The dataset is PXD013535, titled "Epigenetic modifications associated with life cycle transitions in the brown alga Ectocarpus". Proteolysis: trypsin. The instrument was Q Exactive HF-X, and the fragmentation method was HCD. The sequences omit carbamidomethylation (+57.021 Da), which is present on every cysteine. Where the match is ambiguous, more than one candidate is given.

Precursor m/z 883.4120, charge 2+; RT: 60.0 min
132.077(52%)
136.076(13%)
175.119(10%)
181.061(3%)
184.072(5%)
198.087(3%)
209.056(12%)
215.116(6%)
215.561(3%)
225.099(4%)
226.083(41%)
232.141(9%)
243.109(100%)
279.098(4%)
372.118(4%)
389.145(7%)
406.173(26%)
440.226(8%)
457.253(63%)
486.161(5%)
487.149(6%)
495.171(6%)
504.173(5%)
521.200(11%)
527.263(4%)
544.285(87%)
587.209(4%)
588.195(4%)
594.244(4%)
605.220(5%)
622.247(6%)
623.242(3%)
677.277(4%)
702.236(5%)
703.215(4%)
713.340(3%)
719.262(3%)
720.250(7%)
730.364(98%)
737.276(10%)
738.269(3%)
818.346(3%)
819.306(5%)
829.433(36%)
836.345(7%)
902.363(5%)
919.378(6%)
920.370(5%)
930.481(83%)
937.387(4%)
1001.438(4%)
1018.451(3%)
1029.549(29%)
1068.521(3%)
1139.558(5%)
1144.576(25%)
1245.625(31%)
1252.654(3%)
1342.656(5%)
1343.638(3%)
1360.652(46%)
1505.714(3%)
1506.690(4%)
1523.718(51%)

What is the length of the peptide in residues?
The peptide is 15 residues long.

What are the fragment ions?
y1 at 175.119, y2 at 232.141, y4 at 457.253, y5 at 544.285, y6 at 730.364, y7 at 829.433, y8 at 930.481, y9 at 1029.549, y10 at 1144.576, y11 at 1245.625, y12 at 1360.652, y13 at 1523.718, b2 at 243.109, b3 at 406.173, b4 at 521.200, b5 at 622.247, b6 at 737.276, b7 at 836.345, b8 at 937.387, y4-NH3 at 440.226, y5-NH3 at 527.263, y6-NH3 at 713.340, y13-H2O at 1505.714, y13-NH3 at 1506.690, b2-H2O at 225.099, b2-NH3 at 226.083, b3-NH3 at 389.145, b4-NH3 at 504.173, b5-NH3 at 605.220, b6-H2O at 719.262, b6-NH3 at 720.250, b8-H2O at 919.378, b8-NH3 at 920.370, b9-H2O at 1018.451, a2 at 215.116, int(YD) at 279.098, int(YDTD) at 495.171, Y immonium at 136.076

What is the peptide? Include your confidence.
NQYDTDVTVWSPQGR
Probability: 0.99

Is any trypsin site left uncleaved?
No missed sites.

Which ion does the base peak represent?
For m/z 243.109, the assignment is b2: the first 2 residues (NQ), charge 1+.

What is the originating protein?
Proteasome subunit alpha type (Esi_0022_0053, D8LID9), residues 4 to 18.